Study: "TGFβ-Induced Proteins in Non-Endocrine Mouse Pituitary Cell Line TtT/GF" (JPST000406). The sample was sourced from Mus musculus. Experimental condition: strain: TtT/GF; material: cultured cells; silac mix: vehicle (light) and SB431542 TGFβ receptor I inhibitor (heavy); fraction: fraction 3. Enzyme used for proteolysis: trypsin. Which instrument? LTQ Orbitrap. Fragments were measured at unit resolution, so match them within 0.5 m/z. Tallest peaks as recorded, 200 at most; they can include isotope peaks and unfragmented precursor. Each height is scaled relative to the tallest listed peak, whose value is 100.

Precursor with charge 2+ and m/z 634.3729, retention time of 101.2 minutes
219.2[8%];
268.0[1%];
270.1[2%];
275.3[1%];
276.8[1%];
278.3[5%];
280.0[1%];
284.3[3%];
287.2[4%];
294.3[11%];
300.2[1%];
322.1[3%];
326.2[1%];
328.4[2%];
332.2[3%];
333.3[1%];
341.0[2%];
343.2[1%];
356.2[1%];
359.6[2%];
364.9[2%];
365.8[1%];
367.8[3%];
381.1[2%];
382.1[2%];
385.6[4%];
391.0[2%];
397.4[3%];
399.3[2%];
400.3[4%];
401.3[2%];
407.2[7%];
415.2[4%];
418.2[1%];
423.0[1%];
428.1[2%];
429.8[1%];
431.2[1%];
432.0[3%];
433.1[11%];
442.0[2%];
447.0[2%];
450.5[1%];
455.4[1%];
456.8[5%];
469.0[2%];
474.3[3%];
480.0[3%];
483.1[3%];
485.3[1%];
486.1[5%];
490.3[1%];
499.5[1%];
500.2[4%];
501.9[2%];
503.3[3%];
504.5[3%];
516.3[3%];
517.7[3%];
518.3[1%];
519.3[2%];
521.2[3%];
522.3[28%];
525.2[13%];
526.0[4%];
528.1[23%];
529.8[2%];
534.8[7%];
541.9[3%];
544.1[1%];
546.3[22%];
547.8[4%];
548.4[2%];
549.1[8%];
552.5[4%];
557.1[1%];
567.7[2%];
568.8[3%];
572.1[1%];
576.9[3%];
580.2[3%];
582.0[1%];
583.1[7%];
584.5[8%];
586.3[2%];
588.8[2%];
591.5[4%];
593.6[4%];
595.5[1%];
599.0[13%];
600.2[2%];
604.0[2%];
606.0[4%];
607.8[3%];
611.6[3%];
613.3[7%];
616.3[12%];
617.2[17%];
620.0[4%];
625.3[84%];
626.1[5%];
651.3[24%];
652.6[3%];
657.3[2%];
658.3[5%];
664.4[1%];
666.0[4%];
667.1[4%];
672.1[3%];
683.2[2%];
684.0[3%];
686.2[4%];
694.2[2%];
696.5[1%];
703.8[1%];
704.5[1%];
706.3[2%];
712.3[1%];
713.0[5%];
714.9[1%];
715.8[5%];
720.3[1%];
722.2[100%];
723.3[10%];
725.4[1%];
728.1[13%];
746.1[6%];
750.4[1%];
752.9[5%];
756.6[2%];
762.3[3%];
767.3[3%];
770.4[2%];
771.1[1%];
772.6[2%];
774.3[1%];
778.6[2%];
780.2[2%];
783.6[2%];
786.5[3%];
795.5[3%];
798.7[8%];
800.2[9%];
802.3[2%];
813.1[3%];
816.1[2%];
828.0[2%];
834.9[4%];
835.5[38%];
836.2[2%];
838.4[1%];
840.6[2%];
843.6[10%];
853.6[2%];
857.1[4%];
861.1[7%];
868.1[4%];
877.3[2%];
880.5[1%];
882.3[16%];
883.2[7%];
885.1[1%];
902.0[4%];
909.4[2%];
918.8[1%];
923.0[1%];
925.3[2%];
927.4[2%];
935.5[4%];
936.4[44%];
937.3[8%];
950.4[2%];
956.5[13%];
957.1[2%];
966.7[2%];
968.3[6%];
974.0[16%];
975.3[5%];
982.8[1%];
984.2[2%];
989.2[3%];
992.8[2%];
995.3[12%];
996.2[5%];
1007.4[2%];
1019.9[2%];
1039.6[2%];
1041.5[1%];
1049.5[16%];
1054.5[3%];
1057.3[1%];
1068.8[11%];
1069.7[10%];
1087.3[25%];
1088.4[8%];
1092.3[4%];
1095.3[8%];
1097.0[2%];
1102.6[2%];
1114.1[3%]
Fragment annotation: y2 +LR[+6.0201] at 294.3 | y3 +I at 407.2 | y4 +D at 522.3 | y5 +E at 651.3 | y6 +A at 722.2 | y7 +L at 835.5 | y8 +T at 936.4 | y9 +L at 1049.5 | y9^2 at 525.2 | y10^2 +F at 599.0 | b2 +AF at 219.2 | b3 +L at 332.2 | b4 +T at 433.1 | b5 +L at 546.3 | b6 +A at 617.2 | b10 at 1087.3 | b5-H2O at 528.1 | b9-H2O at 956.5 | prec-H2O^2 at 625.3 | y6 iso1 at 723.3 | y8 iso1 at 937.3 | b10 iso1 at 1088.4
Peptide: AFLTLAEDILR[+6.0201], 0.99
Modified residues: a heavy SILAC label on R11; Formula: C52[13C]6H96N14O17; Bond coverage: 10 of 10; Protein match: Ras-related protein Rab-10 (Rab10, P61027); Protein positions: 162-172; Protein's organism: Mus musculus; Precursor neutral mass: 1266.731 Da